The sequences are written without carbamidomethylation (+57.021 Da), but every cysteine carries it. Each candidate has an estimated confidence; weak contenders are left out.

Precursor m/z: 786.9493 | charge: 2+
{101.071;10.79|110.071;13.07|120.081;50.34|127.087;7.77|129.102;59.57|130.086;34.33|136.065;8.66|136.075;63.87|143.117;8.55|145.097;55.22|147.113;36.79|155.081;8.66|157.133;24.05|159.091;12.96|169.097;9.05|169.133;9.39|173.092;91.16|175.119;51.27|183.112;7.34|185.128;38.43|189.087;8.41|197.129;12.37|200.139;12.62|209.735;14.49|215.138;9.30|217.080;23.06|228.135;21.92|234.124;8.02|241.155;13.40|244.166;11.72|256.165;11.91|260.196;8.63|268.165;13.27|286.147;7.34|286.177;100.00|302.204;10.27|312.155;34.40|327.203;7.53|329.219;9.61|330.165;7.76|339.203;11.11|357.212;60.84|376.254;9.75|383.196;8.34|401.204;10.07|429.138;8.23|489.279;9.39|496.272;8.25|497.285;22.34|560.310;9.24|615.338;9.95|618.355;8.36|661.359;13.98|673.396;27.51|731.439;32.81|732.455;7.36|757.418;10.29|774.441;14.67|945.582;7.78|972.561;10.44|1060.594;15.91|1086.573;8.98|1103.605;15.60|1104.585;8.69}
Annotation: -
Peptide matches: no peptide assigned
Neutral mass: 1571.884 Da

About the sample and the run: Sample organism: Phaeodactylum tricornutum. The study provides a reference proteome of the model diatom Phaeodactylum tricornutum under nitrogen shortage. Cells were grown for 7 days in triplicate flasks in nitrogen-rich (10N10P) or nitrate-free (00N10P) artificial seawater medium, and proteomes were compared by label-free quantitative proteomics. Recorded for this sample: strain: Pt1 CCMP2561; material: cells; time: 7 days. For digestion, trypsin was used. Spectra from Q Exactive HF, fragmentation method HCD.